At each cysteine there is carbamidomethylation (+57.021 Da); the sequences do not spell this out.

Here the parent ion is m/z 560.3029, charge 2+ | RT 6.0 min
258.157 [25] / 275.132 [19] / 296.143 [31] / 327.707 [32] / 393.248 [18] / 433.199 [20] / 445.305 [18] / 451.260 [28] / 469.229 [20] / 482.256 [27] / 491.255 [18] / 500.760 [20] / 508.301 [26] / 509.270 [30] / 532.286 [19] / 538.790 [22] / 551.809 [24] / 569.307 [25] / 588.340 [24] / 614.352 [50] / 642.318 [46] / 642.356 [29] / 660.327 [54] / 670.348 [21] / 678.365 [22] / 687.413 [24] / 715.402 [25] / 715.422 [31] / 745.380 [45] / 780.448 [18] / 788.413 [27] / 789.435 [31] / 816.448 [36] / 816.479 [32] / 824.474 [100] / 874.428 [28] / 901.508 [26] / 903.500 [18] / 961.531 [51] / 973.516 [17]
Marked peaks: y(5) = 588.340, y(6) +V = 687.413, y(7) +H = 824.474, y(8) +H = 961.531, b(3) +SAH = 296.143, b(4) +H = 433.199, b(7) +VVN = 745.380, b(8) +E = 874.428
Candidate: SAHHVVNEVK, very strong
Modified residues: none
Chemical formula: C48H78N16O15
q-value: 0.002
Precursor neutral mass: 1118.591 Da

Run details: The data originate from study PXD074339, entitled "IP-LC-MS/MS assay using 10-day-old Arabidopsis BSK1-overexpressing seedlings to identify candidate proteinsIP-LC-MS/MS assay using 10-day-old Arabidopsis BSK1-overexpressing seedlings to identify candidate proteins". Organism(s): Arabidopsis thaliana. Experimental condition: material: seedlings; time: 10 days; extract: anti-GFP immunoprecipitation. Enzyme used for proteolysis: trypsin. Acquisition details: instrument timsTOF Pro, fragmentation CID.